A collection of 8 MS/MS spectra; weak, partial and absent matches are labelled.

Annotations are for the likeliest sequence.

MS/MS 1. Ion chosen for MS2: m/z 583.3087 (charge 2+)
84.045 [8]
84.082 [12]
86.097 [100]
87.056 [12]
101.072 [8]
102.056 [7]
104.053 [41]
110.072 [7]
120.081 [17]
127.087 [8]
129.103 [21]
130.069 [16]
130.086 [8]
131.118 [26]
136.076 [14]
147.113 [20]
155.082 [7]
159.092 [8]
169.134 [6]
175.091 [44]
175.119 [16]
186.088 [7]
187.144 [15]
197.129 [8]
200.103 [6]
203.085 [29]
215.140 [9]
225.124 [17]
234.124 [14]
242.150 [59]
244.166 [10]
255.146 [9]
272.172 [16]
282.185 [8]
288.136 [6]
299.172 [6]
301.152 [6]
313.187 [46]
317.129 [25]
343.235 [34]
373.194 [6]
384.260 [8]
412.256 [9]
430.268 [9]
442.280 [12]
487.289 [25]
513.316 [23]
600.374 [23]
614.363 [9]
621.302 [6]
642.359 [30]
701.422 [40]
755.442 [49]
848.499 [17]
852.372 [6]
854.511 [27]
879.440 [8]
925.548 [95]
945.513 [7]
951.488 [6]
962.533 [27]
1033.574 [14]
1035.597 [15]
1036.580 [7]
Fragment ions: {"147.113": "y1 +K", "343.235": "y3 +PV", "430.268": "y4 +S", "487.289": "y5 +G", "600.374": "y6 +L", "701.422": "y7 +T", "962.533": "y9 +NF", "1033.574": "y10 +A", "203.085": "b2 +MA", "317.129": "b3 +N", "129.103": "y1-H2O", "130.086": "y1-NH3", "412.256": "y4-H2O", "945.513": "y9-NH3", "175.091": "a2", "169.134": "int(PV-CO)", "186.088": "int(AN)", "187.144": "int(TL-CO)", "197.129": "int(PV)", "215.140": "int(TL)", "84.082": "imm K-NH3", "86.097": "imm L/I", "87.056": "imm N", "104.053": "imm M", "120.081": "imm F"}
Best hit: MANFTLGSPVK isolated at M+1 (near certain)
Mods: none; Calculated monoisotopic mass: 1163.6009 Da; Intensity explained: 46%; Precursor neutral mass: 1164.603 Da (M+1 peak)

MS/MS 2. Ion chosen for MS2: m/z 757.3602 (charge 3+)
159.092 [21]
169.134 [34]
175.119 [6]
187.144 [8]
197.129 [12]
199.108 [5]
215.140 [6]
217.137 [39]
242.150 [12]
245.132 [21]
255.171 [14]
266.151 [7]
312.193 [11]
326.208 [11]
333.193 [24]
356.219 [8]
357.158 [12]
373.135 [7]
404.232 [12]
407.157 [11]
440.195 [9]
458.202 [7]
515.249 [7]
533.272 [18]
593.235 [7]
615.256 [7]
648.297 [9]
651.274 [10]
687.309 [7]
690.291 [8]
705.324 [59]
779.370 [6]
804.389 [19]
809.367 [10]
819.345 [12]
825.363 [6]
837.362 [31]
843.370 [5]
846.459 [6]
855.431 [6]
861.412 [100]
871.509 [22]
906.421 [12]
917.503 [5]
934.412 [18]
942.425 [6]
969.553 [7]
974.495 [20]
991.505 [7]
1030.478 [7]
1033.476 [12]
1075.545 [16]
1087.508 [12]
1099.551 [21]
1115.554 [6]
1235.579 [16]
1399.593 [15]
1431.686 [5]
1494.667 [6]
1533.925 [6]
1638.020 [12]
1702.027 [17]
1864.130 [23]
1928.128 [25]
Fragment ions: {"333.193": "y2 +WK", "404.232": "y3 +A", "533.272": "y4 +E", "648.297": "y5 +D", "705.324": "y6 +G", "804.389": "y7 +V", "861.412": "y8 +G", "974.495": "y9 +L", "1075.545": "y10 +T", "1235.579": "y11 +C[Carbamidomethyl]", "1431.686": "y13 +PV", "245.132": "b2 +IM", "651.274": "b6", "837.362": "b7 +W", "934.412": "b8 +P", "1033.476": "b9 +V", "687.309": "y6-H2O", "819.345": "b7-H2O", "217.137": "a2", "809.367": "a7", "906.421": "a8", "169.134": "int(PV-CO)", "187.144": "int(TL-CO)", "197.129": "int(PV)", "215.140": "int(TL)", "357.158": "int(PVC[Carbamidomethyl])", "373.135": "int(GDEA)", "407.157": "int(FGSD)", "159.092": "imm W"}
Best hit: IMFGSDWPVC[Carbamidomethyl]TLGVGDEAWK isolated at M+2 (near certain)
Mods: carbamidomethylation on C10; Calculated monoisotopic mass: 2267.0391 Da; Intensity explained: 63%; Precursor neutral mass: 2269.059 Da (M+2 peak)

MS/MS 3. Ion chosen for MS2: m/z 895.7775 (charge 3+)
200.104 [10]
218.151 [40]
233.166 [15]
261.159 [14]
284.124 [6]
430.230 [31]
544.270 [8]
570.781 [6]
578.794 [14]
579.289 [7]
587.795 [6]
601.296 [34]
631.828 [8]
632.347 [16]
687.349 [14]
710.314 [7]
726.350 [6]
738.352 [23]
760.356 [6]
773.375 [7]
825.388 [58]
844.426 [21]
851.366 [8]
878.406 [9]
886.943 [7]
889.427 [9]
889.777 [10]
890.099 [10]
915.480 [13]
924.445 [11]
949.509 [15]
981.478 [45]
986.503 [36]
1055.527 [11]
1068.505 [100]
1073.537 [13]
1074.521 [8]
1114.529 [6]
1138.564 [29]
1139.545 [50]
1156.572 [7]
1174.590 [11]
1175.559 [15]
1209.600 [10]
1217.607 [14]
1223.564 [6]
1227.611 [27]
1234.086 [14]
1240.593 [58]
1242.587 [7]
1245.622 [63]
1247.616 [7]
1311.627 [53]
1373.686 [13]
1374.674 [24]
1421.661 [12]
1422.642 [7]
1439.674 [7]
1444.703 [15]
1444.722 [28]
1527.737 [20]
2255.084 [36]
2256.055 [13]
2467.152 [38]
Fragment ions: {"218.151": "y2 +AK", "430.230": "y4 +PD", "544.270": "y5 +N", "601.296": "y6 +G", "738.352": "y7 +H", "825.388": "y8 +S", "924.445": "y9 +V", "981.478": "y10 +G", "1068.505": "y11 +S", "1139.545": "y12 +A", "1240.593": "y13 +T", "1311.627": "y14 +A", "1439.674": "y15 +Q", "261.159": "b2 +LF", "632.347": "b5 +SQR", "844.426": "b7 +PD", "915.480": "b8 +A", "986.503": "b9 +A", "1073.537": "b10 +S", "1174.590": "b11 +T", "587.795": "b11^2", "1245.622": "b12 +A", "1373.686": "b13 +Q", "687.349": "b13^2", "1444.722": "b14 +A", "773.375": "b15^2 +T", "2255.084": "b23", "2467.152": "b25 +PD", "1234.086": "b25^2", "1223.564": "y13-NH3", "1421.661": "y15-H2O", "1422.642": "y15-NH3", "1055.527": "b10-H2O", "1156.572": "b11-H2O", "578.794": "b11-H2O^2", "579.289": "b11-NH3^2", "1227.611": "b12-H2O", "1527.737": "b15-H2O", "233.166": "a2", "889.427": "precursor-H2O^3", "889.777": "precursor-NH3^3", "200.104": "int(AQ)", "284.124": "int(PDA)"}
Best hit: LFSQRPDAASTAQATASGVSHGNPDAK isolated at M+1 (near certain)
Mods: none; Calculated monoisotopic mass: 2683.2950 Da; Intensity explained: 82%; Precursor neutral mass: 2684.311 Da (M+1 peak)

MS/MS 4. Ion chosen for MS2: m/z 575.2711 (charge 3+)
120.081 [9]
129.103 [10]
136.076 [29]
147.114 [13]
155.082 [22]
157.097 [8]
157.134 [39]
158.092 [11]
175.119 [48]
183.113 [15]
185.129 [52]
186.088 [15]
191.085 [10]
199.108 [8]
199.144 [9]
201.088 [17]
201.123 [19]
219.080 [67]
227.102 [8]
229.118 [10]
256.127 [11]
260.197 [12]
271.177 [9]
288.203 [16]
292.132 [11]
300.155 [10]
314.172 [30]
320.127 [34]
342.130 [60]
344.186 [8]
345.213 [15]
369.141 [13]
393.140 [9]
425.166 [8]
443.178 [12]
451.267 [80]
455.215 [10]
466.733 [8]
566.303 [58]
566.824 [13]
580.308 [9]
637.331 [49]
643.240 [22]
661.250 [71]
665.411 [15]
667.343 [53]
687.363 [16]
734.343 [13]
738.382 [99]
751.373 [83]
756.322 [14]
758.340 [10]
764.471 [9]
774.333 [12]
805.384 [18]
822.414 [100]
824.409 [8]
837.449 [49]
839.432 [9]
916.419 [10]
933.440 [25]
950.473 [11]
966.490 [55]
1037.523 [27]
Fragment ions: {"175.119": "y1 +R", "288.203": "y2 +I", "451.267": "y3 +Y", "637.331": "y5 +AD", "751.373": "y6 +N", "822.414": "y7 +A", "950.473": "y8 +Q", "219.080": "b2 +M[Oxidation]A", "320.127": "b3 +T", "661.250": "b6 +PED", "774.333": "b7 +L", "158.092": "y1-NH3", "271.177": "y2-NH3", "734.343": "y6-NH3", "805.384": "y7-NH3", "933.440": "y8-NH3", "466.733": "y8-H2O^2", "155.082": "b2-CH4SO", "256.127": "b3-CH4SO", "643.240": "b6-H2O", "756.322": "b7-H2O", "191.085": "a2", "292.132": "a3", "186.088": "int(AN)", "199.108": "int(TP)", "201.123": "int(DL-CO)", "227.102": "int(PE)", "229.118": "int(DL)", "342.130": "int(PED)", "443.178": "int(TPED)", "455.215": "int(PEDL)", "136.076": "imm Y"}
Best hit: M[Oxidation]ATPEDLQANADYIR (near certain)
Mods: oxidation on M1; Calculated monoisotopic mass: 1722.7883 Da; Precursor error: +1.8 ppm; Intensity explained: 56%; Precursor neutral mass: 1722.791 Da

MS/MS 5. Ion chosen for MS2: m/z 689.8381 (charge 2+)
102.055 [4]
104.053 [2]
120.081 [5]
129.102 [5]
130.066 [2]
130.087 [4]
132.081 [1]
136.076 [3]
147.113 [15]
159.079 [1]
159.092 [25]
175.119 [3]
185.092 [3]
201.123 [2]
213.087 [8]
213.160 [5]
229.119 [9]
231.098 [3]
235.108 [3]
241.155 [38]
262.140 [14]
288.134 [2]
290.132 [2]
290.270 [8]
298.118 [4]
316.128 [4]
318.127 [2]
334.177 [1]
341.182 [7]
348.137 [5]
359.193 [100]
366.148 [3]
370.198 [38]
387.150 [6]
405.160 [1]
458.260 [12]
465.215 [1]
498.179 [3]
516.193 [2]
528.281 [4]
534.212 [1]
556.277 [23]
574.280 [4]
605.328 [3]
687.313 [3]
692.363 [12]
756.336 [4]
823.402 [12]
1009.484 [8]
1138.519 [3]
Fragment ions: {"147.113": "y1 +K", "262.140": "y2 +D", "359.193": "y3 +P", "458.260": "y4 +V", "605.328": "y5 +F", "692.363": "y6 +S", "823.402": "y7 +M", "1009.484": "y8 +W", "1138.519": "y9 +E", "241.155": "b2 +[Formyl]-IV", "370.198": "b3 +E", "556.277": "b4 +W", "687.313": "b5 +M", "129.102": "y1-H2O", "130.087": "y1-NH3", "341.182": "y3-H2O", "756.336": "b6-H2O", "213.160": "a2", "528.281": "a4", "185.092": "int(PD-CO)", "201.123": "int(VE-CO)", "213.087": "int(PD)", "229.119": "int(VE)", "235.108": "int(SF)", "288.134": "int(EW-CO)", "290.132": "int(WM-CO)", "298.118": "int(EW-H2O)", "316.128": "int(EW)", "318.127": "int(WM)", "334.177": "int(SFV)", "348.137": "int(MSF-H2O)", "366.148": "int(MSF)", "387.150": "int(WMS-H2O)", "405.160": "int(WMS)", "465.215": "int(MSFV)", "102.055": "imm E", "104.053": "imm M", "120.081": "imm F", "159.092": "imm W"}
Best hit: [Formyl]-IVEWMSFVPDK (very likely)
Mods: formylation on the N-terminus; Calculated monoisotopic mass: 1377.6639 Da; Precursor error: -1.6 ppm; Intensity explained: 93%; Precursor neutral mass: 1377.662 Da

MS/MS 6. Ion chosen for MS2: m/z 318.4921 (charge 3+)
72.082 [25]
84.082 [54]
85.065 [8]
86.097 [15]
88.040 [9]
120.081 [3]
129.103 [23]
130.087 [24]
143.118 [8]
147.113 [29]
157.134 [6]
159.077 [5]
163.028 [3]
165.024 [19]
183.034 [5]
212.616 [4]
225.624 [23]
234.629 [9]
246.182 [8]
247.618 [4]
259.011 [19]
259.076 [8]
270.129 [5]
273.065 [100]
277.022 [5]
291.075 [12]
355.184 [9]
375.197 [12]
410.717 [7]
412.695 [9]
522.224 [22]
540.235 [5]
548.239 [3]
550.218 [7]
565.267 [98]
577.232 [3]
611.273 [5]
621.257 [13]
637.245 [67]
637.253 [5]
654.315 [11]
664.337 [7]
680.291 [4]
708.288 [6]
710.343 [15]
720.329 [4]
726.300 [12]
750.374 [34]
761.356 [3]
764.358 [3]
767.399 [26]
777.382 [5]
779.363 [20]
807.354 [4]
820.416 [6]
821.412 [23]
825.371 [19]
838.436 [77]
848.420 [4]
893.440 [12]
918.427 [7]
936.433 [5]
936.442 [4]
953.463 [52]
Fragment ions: {"147.113": "y1 +K", "246.182": "y2 +V", "654.315": "y6", "767.399": "y7 +I", "838.436": "y8 +A", "637.253": "b6", "708.288": "b7 +A", "807.354": "b8 +V", "129.103": "y1-H2O", "130.087": "y1-NH3", "750.374": "y7-NH3", "375.197": "y7-H2O^2", "821.412": "y8-NH3", "410.717": "y8-H2O^2", "88.040": "a1", "159.077": "a2", "680.291": "a7", "779.363": "a8", "953.463": "precursor", "72.082": "imm V", "84.082": "imm K-NH3", "86.097": "imm L/I"}
Best hit: DAILADAVK and a calcium ion in place of two protons (+37.947 Da), position not fixed by the fragments (very likely)
Precursor neutral mass: 952.454 Da

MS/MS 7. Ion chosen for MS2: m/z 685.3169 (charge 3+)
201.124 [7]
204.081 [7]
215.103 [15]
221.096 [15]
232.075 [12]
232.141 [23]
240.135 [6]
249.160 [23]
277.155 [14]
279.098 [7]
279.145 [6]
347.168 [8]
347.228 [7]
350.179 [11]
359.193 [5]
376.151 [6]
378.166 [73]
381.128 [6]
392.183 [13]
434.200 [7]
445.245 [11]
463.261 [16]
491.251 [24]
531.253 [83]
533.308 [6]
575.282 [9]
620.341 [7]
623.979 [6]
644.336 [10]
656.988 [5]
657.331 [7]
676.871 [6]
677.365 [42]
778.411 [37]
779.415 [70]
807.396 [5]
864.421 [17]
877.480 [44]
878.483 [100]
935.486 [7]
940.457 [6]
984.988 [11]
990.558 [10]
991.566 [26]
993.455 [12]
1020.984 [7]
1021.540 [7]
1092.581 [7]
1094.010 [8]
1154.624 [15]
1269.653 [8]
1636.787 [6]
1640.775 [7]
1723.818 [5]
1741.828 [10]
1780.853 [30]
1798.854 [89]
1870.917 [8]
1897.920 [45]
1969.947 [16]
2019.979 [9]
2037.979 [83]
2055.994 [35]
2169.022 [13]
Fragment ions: {"232.141": "y2 +GR", "347.168": "y3 +N[Deamidated]", "434.200": "y4 +S", "531.253": "y5 +P", "644.336": "y6 +I", "807.396": "y7 +Y", "864.421": "y8 +G", "993.455": "y9 +E"}
Best hit: FAGGYYTTTVEGYIPSN[Deamidated]GR (very likely)
Mods: deamidation on N17; Calculated monoisotopic mass: 2052.9429 Da; Precursor error: -6.8 ppm; Intensity explained: 13%; Precursor neutral mass: 2052.929 Da

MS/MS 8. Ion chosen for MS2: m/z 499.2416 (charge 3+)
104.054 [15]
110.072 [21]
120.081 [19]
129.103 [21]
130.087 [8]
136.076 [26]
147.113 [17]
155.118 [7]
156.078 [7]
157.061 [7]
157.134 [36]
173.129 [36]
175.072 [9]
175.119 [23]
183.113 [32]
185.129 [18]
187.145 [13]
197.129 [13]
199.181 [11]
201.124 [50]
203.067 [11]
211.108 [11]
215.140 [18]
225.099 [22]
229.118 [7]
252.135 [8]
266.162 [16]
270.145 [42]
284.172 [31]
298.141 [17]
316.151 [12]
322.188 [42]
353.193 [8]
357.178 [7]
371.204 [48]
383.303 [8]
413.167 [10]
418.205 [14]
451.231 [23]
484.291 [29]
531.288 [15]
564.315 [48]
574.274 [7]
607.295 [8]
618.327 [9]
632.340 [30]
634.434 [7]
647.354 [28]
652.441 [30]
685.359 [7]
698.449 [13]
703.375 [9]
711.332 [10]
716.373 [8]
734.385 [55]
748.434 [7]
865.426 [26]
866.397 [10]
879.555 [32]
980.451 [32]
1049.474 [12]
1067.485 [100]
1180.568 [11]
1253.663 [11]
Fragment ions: {"147.113": "y1 +K", "284.172": "y2 +H", "371.204": "y3 +S", "484.291": "y4 +L", "647.354": "y5 +Y", "734.385": "y6 +S", "865.426": "y7 +M", "980.451": "y8 +D", "1067.485": "y9 +S", "1180.568": "y10 +I", "229.118": "b2 +[Formyl]-IS", "316.151": "b3 +S", "129.103": "y1-H2O", "130.087": "y1-NH3", "266.162": "y2-H2O", "353.193": "y3-H2O", "716.373": "y6-H2O", "1049.474": "y9-H2O", "211.108": "b2-H2O", "298.141": "b3-H2O", "201.124": "a2", "157.061": "int(SS-H2O)", "175.072": "int(SS)", "203.067": "int(SD)", "225.099": "int(SH)", "104.054": "imm M", "110.072": "imm H", "136.076": "imm Y"}
Best hit: [Formyl]-ISSISDMSYLSHK (toss-up) / ISS[Formyl]ISDMSYLSHK (long shot) / IS[Formyl]SISDMSYLSHK (long shot)
Precursor neutral mass: 1494.703 Da

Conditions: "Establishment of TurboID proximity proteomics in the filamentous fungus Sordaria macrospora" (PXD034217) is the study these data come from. The sample was obtained from Sordaria macrospora. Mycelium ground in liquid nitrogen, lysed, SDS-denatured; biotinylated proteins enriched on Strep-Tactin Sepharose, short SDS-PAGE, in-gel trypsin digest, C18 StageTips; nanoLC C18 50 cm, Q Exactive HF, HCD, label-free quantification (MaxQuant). The protein sample was treated with trypsin for digestion. These spectra were measured on Q Exactive HF. Fragments with a clear isotope pattern were recalculated as singly charged ions.